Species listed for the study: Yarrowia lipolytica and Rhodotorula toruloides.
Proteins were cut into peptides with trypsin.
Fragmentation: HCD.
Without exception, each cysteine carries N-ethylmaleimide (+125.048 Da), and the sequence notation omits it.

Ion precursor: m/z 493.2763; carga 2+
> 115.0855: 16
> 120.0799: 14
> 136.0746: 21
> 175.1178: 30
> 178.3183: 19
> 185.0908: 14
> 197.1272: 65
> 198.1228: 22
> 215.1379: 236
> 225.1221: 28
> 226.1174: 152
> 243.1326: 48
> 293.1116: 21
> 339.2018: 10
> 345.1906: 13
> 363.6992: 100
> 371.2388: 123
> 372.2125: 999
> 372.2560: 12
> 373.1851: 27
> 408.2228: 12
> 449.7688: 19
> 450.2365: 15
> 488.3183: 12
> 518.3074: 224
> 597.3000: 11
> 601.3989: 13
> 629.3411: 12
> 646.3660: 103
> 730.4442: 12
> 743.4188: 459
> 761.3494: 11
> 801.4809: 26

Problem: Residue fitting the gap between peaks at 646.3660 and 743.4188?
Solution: The distance between the peaks is 97.0528, which fits the residue mass of proline (P), 97.0528.

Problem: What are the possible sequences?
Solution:
* ELPQFPVR | 99%

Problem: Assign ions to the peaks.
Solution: y6^2+ = 372.2125, y6 = 743.4188, a2 = 215.1379, y4 = 518.3074, int PQ = 226.1174, y3 = 371.2388, y5 = 646.3660, y6-NH3^2+ = 363.6992, int PV = 197.1272, b2 = 243.1326, y1 = 175.1178, b2-H2O = 225.1221, int PQF = 373.1851, int PQ-CO = 198.1228, b4-H2O = 450.2365, imm F = 120.0799, y5-NH3 = 629.3411, b5-H2O = 597.3000, int LPQ = 339.2018

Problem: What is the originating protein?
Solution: RHTO0S01e10308g1_1 (RHTO0S_01e10308g, A0A061AMM1, Rhodotorula toruloides), residues 210 to 217 (not unique: other genes encoding it, 1).

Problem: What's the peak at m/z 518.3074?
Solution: What appears at m/z 518.3074 is y4, namely the last 4 residues (FPVR), charge 1+.

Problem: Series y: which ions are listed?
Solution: y1, y3, y4, y5 and y6.

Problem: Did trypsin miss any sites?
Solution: Zero.